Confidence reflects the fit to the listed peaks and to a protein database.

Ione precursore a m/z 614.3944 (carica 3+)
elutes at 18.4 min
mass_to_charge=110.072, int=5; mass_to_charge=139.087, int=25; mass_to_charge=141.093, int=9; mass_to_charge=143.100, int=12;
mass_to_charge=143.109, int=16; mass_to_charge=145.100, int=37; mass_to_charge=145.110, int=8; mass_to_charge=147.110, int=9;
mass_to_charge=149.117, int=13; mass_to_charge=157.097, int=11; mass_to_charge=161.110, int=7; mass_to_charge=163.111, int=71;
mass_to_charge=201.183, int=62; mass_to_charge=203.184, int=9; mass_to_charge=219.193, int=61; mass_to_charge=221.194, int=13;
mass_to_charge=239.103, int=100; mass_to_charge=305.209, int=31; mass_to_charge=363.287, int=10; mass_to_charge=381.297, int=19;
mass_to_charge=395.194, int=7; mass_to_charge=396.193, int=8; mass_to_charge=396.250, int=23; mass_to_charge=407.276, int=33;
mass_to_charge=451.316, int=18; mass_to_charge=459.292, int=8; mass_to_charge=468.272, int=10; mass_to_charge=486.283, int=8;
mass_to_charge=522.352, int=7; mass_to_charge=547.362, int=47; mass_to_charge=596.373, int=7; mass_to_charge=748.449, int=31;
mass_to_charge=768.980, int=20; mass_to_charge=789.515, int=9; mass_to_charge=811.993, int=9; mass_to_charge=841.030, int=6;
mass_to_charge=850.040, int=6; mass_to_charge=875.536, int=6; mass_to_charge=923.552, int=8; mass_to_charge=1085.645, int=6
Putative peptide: K[iTRAQ8plex]IK[iTRAQ8plex]DPEAK[iTRAQ8plex]
How sure: less likely
Other possibilities: [iTRAQ8plex]-KIK[iTRAQ8plex]DPEAK[iTRAQ8plex] [less likely]
The site of the modification is ambiguous.
Precursor neutral mass: 1840.161 Da
Peak identities (best match):
y1 451.32
y2 522.35
y4 748.45
b4++ 547.36

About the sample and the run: The biological material was derived from Penaeus vannamei. Recorded for this sample: material: hepatopancreas; treatment: white spot syndrome virus infection; time: 12 h post infection. Protease used: trypsin. Instrument | Q Exactive HF.